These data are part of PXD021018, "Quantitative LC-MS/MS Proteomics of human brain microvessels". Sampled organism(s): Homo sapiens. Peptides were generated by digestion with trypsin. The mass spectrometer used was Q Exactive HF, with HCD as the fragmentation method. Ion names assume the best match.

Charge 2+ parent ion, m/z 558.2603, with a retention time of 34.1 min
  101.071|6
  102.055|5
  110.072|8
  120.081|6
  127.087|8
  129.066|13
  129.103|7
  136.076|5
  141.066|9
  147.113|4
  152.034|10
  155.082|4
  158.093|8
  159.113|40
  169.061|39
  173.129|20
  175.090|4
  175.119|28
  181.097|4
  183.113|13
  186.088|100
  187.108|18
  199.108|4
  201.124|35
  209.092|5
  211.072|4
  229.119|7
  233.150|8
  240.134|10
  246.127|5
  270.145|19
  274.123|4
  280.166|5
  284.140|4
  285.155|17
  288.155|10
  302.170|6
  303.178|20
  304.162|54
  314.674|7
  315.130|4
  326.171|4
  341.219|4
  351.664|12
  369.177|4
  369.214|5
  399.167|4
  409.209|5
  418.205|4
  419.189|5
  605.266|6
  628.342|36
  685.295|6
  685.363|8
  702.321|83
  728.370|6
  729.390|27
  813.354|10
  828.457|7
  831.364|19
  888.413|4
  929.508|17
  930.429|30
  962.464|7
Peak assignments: b2 186.088; y5 702.321; y2 304.162; b2-NH3 169.061; internal-VE-CO 201.124; y7 930.429; y1 175.119; y6 831.364; b3 285.155; y5^2+ 351.664; y6-H2O 813.354; a2 158.093; internal-VE 229.119; y4 605.266; Q immonium 101.071; y5-NH3 685.295; E immonium 102.055; y3 419.189; internal-PWD 399.167; internal-PW 284.140; internal-VEP 326.171
Top candidate: GQVEPWDER
Confidence: near certain
Mods: none; Monoisotopic mass: 1114.5043 Da; Matched intensity: 54%; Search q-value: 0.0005; Protein match: Nidogen-2 (NID2, Q14112); Taxon: Homo sapiens